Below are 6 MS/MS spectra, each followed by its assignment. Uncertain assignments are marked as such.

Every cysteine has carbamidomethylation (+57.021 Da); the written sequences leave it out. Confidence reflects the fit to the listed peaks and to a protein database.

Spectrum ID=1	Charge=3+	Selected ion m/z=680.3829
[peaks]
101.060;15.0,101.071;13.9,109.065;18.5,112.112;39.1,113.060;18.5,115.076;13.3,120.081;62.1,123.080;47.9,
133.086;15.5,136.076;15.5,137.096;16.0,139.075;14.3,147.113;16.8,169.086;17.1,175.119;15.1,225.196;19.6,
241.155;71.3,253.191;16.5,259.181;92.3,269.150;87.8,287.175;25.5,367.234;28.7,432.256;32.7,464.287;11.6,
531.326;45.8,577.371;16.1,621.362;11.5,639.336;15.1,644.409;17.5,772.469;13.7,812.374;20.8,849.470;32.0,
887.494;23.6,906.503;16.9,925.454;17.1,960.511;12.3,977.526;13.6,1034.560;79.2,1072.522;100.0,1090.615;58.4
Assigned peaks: 175.119 [y1] | 432.256 [y4] | 531.326 [y5] | 644.409 [y6] | 772.469 [y7] | 887.494 [y8] | 1034.560 [y9] | 253.191 [b2] | 367.234 [b3] | 464.287 [b4] | 577.371 [b5] | 906.503 [b8] | 112.112 [a1] | 225.196 [a2] | 101.071 [Q immonium] | 120.081 [F immonium]
Leading candidate: [+26.0157]-LLNPISNQVFDQLVSIGR 85% or none of these 15%
Mass error: +2.8 ppm
Neutral mass: 2038.127 Da

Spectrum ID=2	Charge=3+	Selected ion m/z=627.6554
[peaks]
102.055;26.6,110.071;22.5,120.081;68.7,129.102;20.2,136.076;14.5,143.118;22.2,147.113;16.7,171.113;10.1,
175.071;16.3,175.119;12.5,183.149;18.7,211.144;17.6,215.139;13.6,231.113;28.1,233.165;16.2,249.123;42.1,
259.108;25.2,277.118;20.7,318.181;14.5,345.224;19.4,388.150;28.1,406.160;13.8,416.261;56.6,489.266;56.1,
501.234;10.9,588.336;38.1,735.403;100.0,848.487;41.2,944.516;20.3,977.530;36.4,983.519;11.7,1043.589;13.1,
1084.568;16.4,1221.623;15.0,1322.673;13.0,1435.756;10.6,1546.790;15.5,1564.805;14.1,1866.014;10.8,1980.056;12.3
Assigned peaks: 147.113 [y1] | 983.519 [y8] | 1084.568 [y9] | 1221.623 [y10] | 1322.673 [y11] | 1435.756 [y12] | 1564.805 [y13] | 129.102 [y1-H2O] | 1546.790 [y13-H2O] | 175.071 [a2] | 102.055 [E immonium] | 110.071 [H immonium] | 120.081 [F immonium] | 136.076 [Y immonium]
Leading candidate: DSLEITHTGEYLNFLK at M+1 90%
Neutral mass: 1879.944 Da (M+1 peak)

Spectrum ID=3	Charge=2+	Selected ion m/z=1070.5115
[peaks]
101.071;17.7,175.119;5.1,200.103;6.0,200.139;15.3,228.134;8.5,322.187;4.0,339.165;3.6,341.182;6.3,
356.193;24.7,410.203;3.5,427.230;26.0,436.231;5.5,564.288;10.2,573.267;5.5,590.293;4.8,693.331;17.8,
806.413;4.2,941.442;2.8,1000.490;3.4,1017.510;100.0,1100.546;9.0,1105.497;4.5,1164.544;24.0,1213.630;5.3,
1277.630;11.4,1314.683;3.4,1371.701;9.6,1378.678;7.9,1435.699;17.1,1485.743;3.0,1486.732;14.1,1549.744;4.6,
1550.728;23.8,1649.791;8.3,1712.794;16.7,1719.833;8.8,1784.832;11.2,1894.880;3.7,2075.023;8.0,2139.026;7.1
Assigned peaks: 175.119 [y1] | 322.187 [y2] | 436.231 [y3] | 564.288 [y4] | 693.331 [y5] | 806.413 [y6] | 1017.510 [y8] | 1164.544 [y9] | 1277.630 [y10] | 1378.678 [y11] | 1435.699 [y12] | 1550.728 [y13] | 1784.832 [y15] | 228.134 [b2] | 356.193 [b3] | 427.230 [b4] | 590.293 [b5] | 1000.490 [y8-NH3] | 1100.546 [y9-CH4SO] | 1213.630 [y10-CH4SO] | 1314.683 [y11-CH4SO] | 1371.701 [y12-CH4SO] | 1486.732 [y13-CH4SO] | 1649.791 [y14-CH4SO] | 1894.880 [y16-H2O] | 339.165 [b3-NH3] | 410.203 [b4-NH3] | 573.267 [b5-NH3] | 1105.497 [b10-H2O] | 200.139 [a2] | 200.103 [int QA] | 101.071 [Q immonium]
Leading candidate: NLQAYN[+0.9840]GTLM[+15.9949]PNIEQNFR 98%
Mass error: +1.4 ppm
Neutral mass: 2139.008 Da

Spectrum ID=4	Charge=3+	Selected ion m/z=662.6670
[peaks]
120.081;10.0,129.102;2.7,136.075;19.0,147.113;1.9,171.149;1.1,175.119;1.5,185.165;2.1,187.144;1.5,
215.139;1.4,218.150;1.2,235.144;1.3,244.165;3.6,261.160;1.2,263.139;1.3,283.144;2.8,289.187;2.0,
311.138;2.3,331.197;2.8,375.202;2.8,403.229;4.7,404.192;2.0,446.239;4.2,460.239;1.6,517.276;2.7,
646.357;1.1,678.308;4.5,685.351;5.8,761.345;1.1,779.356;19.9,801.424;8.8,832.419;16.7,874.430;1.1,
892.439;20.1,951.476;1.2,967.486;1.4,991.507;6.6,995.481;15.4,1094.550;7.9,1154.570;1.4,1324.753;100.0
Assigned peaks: 147.113 [y1] | 244.165 [y2] | 331.197 [y3] | 460.239 [y4] | 678.308 [y5] | 779.356 [y6] | 892.439 [y7] | 991.507 [y8] | 1154.570 [y9] | 685.351 [b6] | 832.419 [b7] | 995.481 [b8] | 1094.550 [b9] | 129.102 [y1-H2O] | 761.345 [y6-H2O] | 874.430 [y7-H2O] | 967.486 [a8] | 187.144 [int IT-CO] | 215.139 [int IT] | 235.144 [int YV-CO] | 263.139 [int YV] | 283.144 [int FY-CO] | 311.138 [int FY] | 120.081 [F immonium] | 136.075 [Y immonium]
Leading candidate: KAQVEEFYVITW[+31.9898]ESPK 90%
Mass error: +0.5 ppm
Neutral mass: 1984.979 Da

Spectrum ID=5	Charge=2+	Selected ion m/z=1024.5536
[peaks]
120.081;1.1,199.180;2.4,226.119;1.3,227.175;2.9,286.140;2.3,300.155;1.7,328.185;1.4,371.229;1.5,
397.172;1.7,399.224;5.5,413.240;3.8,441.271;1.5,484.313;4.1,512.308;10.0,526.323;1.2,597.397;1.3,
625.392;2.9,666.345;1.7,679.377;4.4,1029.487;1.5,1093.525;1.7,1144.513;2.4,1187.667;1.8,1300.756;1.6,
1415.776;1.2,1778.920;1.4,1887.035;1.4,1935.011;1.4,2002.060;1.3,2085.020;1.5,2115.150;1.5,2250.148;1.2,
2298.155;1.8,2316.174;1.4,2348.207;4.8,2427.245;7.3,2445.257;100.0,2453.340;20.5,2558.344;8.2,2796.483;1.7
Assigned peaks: 1187.667 [y11] | 1300.756 [y12] | 1415.776 [y13] | 1778.920 [y16] | 1935.011 [y18] | 371.229 [b4] | 120.081 [F immonium]
Leading candidate: IGVTFDDIGALENVKDTLK 90%
Mass error: +4.3 ppm
Neutral mass: 2047.093 Da
Peptide ends: one end was not made by the enzyme

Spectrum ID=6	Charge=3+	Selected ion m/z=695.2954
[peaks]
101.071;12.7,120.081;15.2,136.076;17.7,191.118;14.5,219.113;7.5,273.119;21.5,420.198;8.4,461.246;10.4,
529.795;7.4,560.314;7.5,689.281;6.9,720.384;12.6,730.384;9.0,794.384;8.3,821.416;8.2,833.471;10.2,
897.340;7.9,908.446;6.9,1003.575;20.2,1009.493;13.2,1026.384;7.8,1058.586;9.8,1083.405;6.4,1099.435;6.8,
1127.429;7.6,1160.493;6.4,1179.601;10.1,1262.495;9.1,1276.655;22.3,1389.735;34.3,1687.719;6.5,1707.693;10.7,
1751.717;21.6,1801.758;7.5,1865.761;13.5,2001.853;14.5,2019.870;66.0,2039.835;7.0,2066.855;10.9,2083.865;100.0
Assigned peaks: 461.246 [y4] | 560.314 [y5] | 794.384 [y7] | 1751.717 [y15] | 1865.761 [y16] | 219.113 [b2] | 897.340 [b8] | 1026.384 [b9] | 1127.429 [b10] | 730.384 [y7-CH4SO] | 1687.719 [y15-CH4SO] | 1801.758 [y16-CH4SO] | 191.118 [a2] | 1099.435 [a10] | 2083.865 [p] | 101.071 [Q immonium] | 120.081 [F immonium] | 136.076 [Y immonium]
Leading candidate: AFNPTQAEETYSM[+15.9949]VTANR + a calcium ion in place of two protons (+37.947 Da) (site open) 40% or none of these 60%
Neutral mass: 2082.864 Da

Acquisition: The sample analysed here came from Nicotiana benthamiana. The study isolates plant Cajal bodies from Nicotiana benthamiana leaves by fluorescence-activated nuclei and particle sorting of coilin-GFP-labelled particles and profiles them by label-free proteomics against nuclear input and negative-control samples. TurboID proximity labelling with Cajal body proteins as baits, against free TurboID, complements the isolated proteome. The deposited runs are search-engine peak list partitions, each pooling spectra from all samples of one experiment. Proteins were cut into peptides with trypsin. Processing: isotope clusters collapsed and converted to charge 1; other peaks left as measured.